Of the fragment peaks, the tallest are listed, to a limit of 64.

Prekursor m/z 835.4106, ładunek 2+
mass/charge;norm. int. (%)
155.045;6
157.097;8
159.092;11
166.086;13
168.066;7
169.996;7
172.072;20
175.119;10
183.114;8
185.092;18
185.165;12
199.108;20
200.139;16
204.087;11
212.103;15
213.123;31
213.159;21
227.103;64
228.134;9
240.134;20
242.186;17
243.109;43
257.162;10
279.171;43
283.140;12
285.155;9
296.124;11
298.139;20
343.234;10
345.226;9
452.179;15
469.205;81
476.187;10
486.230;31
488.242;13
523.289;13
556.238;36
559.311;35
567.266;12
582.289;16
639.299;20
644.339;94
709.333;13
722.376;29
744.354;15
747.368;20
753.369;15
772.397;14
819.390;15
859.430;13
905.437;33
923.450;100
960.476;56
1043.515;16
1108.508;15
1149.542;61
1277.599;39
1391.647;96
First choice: KITTDYNSPEAGNIF, probability 99%
Modified residues: none
Chemical formula: C74H112N18O26
Theoretical neutral mass: 1668.7995 Da
Precursor mass error: +4.3 ppm
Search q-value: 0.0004
Neutral mass: 1668.807 Da
Explained peaks:
  923.450 b8
  1391.647 b13
  469.205 int PEAGN
  1149.542 b10
  279.171 y2
  243.109 int AGN
  1277.599 b12
  559.311 b5
  905.437 b8-H2O
  722.376 b6
  747.368 y7
  298.139 int PEA
  639.299 b12(2+)
  242.186 b2
  582.289 int PEAGNI
  819.390 b7-NH3
  744.354 b14-NH3(2+)
  166.086 y1
  343.234 b3
  285.155 int GNI

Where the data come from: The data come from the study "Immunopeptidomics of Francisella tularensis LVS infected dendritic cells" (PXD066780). The study identifies MHC class II peptides from Francisella tularensis presented by mouse bone marrow-derived dendritic cells infected with the LVS strain or its dsbA deletion mutant, with lipopolysaccharide-stimulated uninfected cells as controls. It also compares the proteomes of in vitro cultured LVS and LVS dsbA mutant bacteria by label-free quantitation. Prep note: protease digestion skipped. MS/MS acquired on Q Exactive.